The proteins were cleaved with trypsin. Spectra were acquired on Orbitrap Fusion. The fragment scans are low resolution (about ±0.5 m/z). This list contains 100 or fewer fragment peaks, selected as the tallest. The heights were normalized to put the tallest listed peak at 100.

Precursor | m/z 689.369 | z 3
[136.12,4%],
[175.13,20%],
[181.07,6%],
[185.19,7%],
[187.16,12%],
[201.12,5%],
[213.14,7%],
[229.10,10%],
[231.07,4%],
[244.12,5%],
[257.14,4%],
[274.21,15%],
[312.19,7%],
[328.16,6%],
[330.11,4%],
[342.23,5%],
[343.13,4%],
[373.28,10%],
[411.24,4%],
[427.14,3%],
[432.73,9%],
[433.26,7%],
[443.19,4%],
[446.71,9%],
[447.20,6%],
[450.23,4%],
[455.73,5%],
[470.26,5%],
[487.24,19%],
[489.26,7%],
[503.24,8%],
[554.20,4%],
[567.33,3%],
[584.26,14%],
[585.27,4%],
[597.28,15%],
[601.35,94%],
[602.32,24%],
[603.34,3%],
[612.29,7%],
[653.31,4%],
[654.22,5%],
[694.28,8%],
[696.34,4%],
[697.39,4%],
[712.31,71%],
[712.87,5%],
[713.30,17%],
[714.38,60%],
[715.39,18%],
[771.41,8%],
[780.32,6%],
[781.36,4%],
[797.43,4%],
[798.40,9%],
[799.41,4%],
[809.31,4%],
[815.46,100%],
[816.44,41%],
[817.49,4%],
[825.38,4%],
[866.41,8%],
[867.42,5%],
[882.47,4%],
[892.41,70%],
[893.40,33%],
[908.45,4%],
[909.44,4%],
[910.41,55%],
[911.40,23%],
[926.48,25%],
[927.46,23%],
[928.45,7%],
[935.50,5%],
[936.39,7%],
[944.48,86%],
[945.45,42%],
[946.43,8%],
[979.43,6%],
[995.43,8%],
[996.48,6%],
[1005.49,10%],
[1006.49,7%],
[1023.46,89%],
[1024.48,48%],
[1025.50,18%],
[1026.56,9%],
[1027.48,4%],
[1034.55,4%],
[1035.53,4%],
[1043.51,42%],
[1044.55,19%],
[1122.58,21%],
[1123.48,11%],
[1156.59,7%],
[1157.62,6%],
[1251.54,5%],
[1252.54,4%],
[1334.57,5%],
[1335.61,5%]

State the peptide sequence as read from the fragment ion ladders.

The 3+ precursor at m/z 689.369 corresponds to a neutral mass of 2065.085 Da.

y series from the C-terminal end, starting value H2O + H+ (19.018):
y1 175.13: +156.11 = R
y2 274.21: +99.08 = V
y3 373.28: +99.07 = V
y4 487.24: +113.96 = N
y5 601.35: +114.11 = N
y6 714.38: +113.03 = L/I
y7 815.46: +101.08 = T
y8 944.48: +129.02 = E
y9 1043.51: +99.03 = V
y10 1156.59: +113.08 = L/I
From: last y ion; to: whole peptide (MH+); difference: 909.50 = a stretch of undetermined residues

b ladder from the N-terminus, baseline proton = 1.007:
b? 450.23: +449.22 = a stretch of undetermined residues
b? 597.28: +147.05 = F
b? 712.31: +115.03 = D
b? 809.31: +97.00 = P
b? 910.41: +101.10 = T
b? 1023.46: +113.05 = L/I
b? 1122.58: +99.12 = V
b? 1251.54: +128.96 = E

Partial sequence: {449.22}FDPTLVETLNNVVR. L is written for L/I.

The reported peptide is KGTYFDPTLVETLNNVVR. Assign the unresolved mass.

KGTY weighs 449.227, for the gap of 449.22.
Its calculated mass is 2065.084 Da, and the precursor gives 2065.085.

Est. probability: 99%
Matched peaks: 136.12 [Y immonium] | 175.13 [y1+] | 187.16 [y3++] | 244.12 [y4++] | 257.14 [y2-NH3+] | 274.21 [y2+] | 373.28 [y3+] | 450.23 [b4+] | 455.73 [b8++] | 470.26 [y4-NH3+] | 487.24 [y4+] | 584.26 [y5-NH3+] | 585.27 [y5-NH3+ iso1] | 597.28 [b5+] | 601.35 [y5+] | 602.32 [y5+ iso1] | 694.28 [b6-H2O+] | 697.39 [y6-NH3+] | 712.31 [b6+] | 714.38 [y6+] | 715.39 [y6+ iso1] | 797.43 [y7-H2O+] | 798.40 [y7-NH3+] | 799.41 [y7-NH3+ iso1] | 809.31 [b7+] | 815.46 [y7+] | 816.44 [y7+ iso1] | 892.41 [b8-H2O+] | 893.40 [b8-H2O+ iso1] | 910.41 [b8+] | 911.40 [b8+ iso1] | 926.48 [y8-H2O+] | 944.48 [y8+] | 945.45 [y8+ iso1] | 1005.49 [b9-H2O+] | 1023.46 [b9+] | 1024.48 [b9+ iso1] | 1043.51 [y9+] | 1044.55 [y9+ iso1] | 1122.58 [b10+] | 1123.48 [b10+ iso1] | 1156.59 [y10+] | 1157.62 [y10+ iso1] | 1251.54 [b11+] | 1252.54 [b11+ iso1]